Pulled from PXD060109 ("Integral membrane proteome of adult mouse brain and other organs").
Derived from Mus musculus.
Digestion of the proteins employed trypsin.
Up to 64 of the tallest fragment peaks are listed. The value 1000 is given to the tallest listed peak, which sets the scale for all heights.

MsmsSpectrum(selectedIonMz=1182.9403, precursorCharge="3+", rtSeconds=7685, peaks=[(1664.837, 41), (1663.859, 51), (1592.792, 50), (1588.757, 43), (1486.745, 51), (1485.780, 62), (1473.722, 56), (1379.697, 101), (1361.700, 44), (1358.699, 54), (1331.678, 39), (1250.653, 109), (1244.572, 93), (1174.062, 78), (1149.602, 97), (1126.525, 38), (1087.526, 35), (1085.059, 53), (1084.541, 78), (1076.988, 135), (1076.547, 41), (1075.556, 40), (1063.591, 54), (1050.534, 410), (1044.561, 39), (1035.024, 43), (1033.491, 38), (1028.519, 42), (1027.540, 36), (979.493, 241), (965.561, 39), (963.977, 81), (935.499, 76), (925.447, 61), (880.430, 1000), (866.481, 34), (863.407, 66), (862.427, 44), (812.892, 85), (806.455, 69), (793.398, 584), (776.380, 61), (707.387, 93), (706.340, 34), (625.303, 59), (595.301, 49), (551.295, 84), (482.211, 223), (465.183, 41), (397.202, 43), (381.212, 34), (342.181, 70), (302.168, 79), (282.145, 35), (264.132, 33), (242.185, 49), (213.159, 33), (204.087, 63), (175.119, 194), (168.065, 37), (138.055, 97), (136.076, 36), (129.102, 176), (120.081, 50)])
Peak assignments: 120.08 is imm. F, 175.12 is y1, 242.19 is b2, 302.17 is internal TTV, 342.18 is internal PPF, 397.20 is y6++, 465.18 is y3-NH3, 482.21 is y3, 595.30 is y4, 776.38 is y6-NH3, 793.40 is y6, 862.43 is y7-H2O, 863.41 is y7-NH3, 866.48 is b8, 880.43 is y7, 965.56 is b9, 979.49 is y8, 1033.49 is y9-NH3, 1035.02 is b20++, 1050.53 is y9, 1075.56 is b21-H2O++, 1149.60 is y10, 1250.65 is y11, 1361.70 is y12-H2O, 1379.70 is y12, 1473.72 is y28-H2O++, 1485.78 is b14, 1592.79 is y14, 1663.86 is y15
Leading candidate: LKPPFPADVGVFGC[Carbamidomethyl]PTTVANVETVAVSPTIC[Trioxidation]RR
Certainty: 0.85
Modifications: carbamidomethylation on C14 and trioxidation on C31
Calculated monoisotopic mass: 3545.8011 Da
Mass error: -0.6 ppm
Intensity explained: 65%
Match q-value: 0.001
Order not shown by the fragments: L1-K2, P3-D8, G10-C14, P15-V18, P28-T29, C31-R32